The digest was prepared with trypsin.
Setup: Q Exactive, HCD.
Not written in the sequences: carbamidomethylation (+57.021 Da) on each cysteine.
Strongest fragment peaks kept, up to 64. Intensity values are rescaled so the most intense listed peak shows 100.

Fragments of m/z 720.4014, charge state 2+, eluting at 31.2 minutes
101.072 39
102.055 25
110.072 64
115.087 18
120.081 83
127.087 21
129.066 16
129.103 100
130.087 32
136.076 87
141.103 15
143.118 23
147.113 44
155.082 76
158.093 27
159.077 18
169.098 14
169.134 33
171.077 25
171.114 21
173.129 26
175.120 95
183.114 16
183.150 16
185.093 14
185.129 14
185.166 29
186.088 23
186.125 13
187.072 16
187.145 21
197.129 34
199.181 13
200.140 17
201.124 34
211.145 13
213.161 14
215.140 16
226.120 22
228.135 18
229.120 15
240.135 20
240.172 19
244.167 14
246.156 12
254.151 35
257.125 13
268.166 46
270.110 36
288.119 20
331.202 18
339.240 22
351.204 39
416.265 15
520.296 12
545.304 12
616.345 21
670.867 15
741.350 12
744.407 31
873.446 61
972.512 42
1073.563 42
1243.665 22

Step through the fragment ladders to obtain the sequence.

The precursor sits at m/z 720.4014 with charge 2+, so the neutral mass is 1438.788 Da.

The y ladder begins at 19.018 (water plus a proton) and is read from the C-terminus:
y1 175.120: +156.102 = R
y2 246.156: +71.036 = A
y4 416.265: +170.109 = a gap, perhaps A + V, or G + L/I
y5 545.304: +129.039 = E
y6 616.345: +71.041 = A
y7 744.407: +128.062 = Q
y8 873.446: +129.039 = E
y9 972.512: +99.066 = V
y10 1073.563: +101.051 = T
y12 1243.665: +170.102 = a gap, perhaps A + V, or G + L/I
Between the last y ion and the whole peptide (MH+): 196.13 = a gap, perhaps P + V

b ions: N-terminus first, starting mass one proton (1.007):
b2 197.129: +196.122 = a gap, perhaps P + V
b3 254.151: +57.022 = G

Joining the ladders at b 254.151 and y 1073.563: 113.09 = L/I

Reading, N- to C-terminus: [196.122]GLTVEQAE[170.109]AR (unresolved stretches are given as masses). Each L may be isoleucine.

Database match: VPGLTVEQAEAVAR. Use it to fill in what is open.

196.122 = VP (calculated 196.121)
170.109 = AV (calculated 170.106)
Peptide mass: 1438.778 Da (calculated).

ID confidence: confident
Fragment ions: 101.07 -> imm Q; 102.06 -> imm E; 158.09 -> y1-NH3+; 169.13 -> a2+; 175.12 -> y1+; 197.13 -> b2+; 246.16 -> y2+; 254.15 -> b3+; 268.17 -> int(PGL); 416.27 -> y4+; 545.30 -> y5+; 616.35 -> y6+; 670.87 -> y13++; 744.41 -> y7+; 873.45 -> y8+; 972.51 -> y9+; 1073.56 -> y10+; 1243.67 -> y12+